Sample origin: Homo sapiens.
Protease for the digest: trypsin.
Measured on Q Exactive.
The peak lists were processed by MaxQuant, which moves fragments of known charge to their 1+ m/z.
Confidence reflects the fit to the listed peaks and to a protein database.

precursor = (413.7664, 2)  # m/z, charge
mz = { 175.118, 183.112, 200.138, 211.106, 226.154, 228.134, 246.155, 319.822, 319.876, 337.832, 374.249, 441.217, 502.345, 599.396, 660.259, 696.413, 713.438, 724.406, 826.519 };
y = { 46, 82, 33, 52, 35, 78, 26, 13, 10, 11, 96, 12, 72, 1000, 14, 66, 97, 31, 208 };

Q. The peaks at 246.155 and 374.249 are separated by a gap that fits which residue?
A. Here the gap is 128.094, a match for lysine (K) with its residue mass of 128.095.

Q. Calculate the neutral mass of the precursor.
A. The calculation (m/z − 1.00728) × 2 returns 825.518 Da.

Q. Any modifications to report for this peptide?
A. No, none.

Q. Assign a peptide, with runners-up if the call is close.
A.
1) LNPKKAR	99%

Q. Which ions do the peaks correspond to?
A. 175.118 -> y1; 200.138 -> a2; 211.106 -> b2-NH3; 226.154 -> internal-PK; 228.134 -> b2; 246.155 -> y2; 374.249 -> y3; 502.345 -> y4; 599.396 -> y5; 696.413 -> y6-NH3; 713.438 -> y6; 826.519 -> precursor

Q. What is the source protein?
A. Filamin-A (FLNA, P21333), residues 279 to 285 (other genes whose proteins hold it: 1).

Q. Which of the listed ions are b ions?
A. b2.

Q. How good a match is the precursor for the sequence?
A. Error in ppm: -0.3 (calculated m/z 413.7665).

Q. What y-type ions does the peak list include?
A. y1, y2, y3, y4, y5 and y6.